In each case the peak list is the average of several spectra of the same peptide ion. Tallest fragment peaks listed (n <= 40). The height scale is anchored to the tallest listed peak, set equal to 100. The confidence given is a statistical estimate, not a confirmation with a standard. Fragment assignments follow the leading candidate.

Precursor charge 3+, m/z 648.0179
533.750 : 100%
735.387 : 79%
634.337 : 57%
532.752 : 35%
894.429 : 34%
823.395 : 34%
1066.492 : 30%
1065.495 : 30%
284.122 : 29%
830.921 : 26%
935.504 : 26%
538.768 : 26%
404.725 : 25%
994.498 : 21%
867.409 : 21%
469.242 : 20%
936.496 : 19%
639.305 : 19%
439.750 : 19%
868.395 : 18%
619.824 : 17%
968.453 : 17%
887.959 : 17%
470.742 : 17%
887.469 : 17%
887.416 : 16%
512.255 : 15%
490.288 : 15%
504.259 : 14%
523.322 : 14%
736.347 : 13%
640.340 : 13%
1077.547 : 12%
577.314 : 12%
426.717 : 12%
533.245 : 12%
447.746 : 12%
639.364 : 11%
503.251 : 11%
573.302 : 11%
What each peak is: 439.750 [b8^2]; 490.288 [y4]; 504.259 [b9^2]; 523.322 [b5]; 538.768 [b10-H2O^2]; 577.314 [y5]; 634.337 [y6]; 735.387 [y7]; 830.921 [y15^2]; 887.469 [y16^2]; 887.959 [y16^2 13C]; 935.504 [y9]; 936.496 [y9 13C]; 1077.547 [b10-NH3]
Sequence: APIIQHFAESITGSTTIR
Match confidence: 99%
Explained intensity: 37%

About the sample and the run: The sample was sourced from Zea mays. Fragmentation: CID.